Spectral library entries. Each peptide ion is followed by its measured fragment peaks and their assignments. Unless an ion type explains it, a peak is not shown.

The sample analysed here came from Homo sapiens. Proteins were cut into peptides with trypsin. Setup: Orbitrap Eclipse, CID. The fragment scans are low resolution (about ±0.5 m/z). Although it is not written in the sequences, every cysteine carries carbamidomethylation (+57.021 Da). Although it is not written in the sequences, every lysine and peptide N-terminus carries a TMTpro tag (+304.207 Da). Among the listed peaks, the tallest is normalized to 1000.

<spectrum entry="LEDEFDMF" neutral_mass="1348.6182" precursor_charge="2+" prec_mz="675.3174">
<mz>297.14 394.16 541.25 547.35 559.28 662.57 666.44 791.45 792.48 920.57 938.50 1053.52 1054.54 1184.53</mz>
<relInt>58 31 60 65 43 39 72 188 33 36 120 1000 197 97</relInt>
<ion>"y(2)" "y(3)-H2O" "y(4)-H2O" "b(2)" "y(4)" "b(3)" "precursor-H2O++" "b(4)" "b(4) iso1" "b(5)-H2O" "b(5)" "b(6)" "b(6) iso1" "b(7)"</ion>
</spectrum>
Posterior probability: 0.99